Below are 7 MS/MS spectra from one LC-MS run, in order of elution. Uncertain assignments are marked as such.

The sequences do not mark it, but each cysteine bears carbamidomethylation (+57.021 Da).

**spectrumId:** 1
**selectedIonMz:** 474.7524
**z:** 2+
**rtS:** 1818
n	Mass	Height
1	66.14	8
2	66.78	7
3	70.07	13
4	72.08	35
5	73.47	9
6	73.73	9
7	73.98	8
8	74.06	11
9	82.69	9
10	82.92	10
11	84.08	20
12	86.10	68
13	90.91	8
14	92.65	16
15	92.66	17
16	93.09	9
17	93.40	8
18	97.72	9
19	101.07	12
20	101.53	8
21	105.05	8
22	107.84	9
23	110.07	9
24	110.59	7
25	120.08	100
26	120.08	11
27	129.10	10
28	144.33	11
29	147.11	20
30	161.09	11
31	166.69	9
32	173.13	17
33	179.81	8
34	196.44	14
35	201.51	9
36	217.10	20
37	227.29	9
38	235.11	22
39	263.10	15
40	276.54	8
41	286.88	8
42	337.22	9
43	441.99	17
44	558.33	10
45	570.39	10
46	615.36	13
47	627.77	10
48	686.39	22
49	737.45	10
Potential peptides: unidentified

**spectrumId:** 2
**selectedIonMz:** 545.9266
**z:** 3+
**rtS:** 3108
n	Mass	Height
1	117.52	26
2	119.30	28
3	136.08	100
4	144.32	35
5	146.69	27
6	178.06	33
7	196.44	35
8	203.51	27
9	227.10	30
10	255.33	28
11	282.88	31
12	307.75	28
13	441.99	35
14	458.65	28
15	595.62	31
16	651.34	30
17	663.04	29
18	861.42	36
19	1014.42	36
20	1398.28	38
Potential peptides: unidentified

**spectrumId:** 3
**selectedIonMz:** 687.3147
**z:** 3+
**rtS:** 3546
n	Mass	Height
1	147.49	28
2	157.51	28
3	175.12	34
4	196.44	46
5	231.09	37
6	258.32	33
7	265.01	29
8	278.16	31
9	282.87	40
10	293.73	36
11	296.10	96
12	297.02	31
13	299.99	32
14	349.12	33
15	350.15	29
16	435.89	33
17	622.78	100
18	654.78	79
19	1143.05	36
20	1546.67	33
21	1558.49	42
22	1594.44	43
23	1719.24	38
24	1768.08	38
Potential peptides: unidentified

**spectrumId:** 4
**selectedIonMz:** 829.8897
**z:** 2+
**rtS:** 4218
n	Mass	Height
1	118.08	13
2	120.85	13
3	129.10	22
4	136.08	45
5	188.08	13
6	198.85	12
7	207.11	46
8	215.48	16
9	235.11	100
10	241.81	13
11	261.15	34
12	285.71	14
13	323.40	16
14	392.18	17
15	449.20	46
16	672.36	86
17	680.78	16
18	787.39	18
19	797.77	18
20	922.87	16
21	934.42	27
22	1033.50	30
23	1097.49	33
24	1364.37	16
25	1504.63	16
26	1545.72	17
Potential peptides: not identified

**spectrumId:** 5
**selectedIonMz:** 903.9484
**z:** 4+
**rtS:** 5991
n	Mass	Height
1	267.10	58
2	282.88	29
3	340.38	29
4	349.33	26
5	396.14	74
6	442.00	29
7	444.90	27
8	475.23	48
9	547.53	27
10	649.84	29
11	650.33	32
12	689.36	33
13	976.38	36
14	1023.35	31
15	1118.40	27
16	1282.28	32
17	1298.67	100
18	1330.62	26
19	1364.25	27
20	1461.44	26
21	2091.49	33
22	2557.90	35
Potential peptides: no peptide assigned

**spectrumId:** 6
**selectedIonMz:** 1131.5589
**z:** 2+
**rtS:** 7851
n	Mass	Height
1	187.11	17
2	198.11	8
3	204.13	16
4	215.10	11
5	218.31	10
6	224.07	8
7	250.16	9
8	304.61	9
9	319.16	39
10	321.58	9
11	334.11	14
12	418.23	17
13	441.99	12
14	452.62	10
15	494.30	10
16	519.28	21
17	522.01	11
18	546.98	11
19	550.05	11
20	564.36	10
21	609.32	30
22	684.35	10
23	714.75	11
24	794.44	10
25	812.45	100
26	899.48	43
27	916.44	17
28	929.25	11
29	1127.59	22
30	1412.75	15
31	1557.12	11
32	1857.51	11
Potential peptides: unidentified

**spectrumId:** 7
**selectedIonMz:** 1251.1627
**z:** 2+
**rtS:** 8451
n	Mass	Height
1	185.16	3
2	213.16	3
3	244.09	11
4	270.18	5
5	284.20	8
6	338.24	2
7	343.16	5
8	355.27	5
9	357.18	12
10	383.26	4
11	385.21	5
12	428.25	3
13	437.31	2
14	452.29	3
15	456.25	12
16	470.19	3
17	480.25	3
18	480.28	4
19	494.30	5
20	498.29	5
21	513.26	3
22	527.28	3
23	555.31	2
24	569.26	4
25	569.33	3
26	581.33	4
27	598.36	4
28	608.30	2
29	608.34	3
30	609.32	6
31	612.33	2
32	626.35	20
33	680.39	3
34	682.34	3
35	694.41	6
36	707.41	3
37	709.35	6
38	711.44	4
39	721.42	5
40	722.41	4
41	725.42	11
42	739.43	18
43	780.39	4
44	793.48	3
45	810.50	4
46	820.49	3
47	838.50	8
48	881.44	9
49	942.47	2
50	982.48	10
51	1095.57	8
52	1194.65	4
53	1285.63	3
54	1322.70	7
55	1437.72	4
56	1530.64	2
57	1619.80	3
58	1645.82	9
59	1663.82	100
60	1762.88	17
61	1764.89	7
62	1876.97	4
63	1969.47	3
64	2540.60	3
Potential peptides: not identified

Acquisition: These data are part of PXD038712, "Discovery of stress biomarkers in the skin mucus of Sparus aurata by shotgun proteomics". This sample is of Sparus aurata origin. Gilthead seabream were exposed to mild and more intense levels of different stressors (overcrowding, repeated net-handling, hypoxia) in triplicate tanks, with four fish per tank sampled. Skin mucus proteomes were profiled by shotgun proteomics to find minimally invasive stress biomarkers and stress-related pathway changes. Sample conditions: material: skin mucus; treatment: hypoxia. The digest was prepared with trypsin. Analysis was carried out on Q Exactive.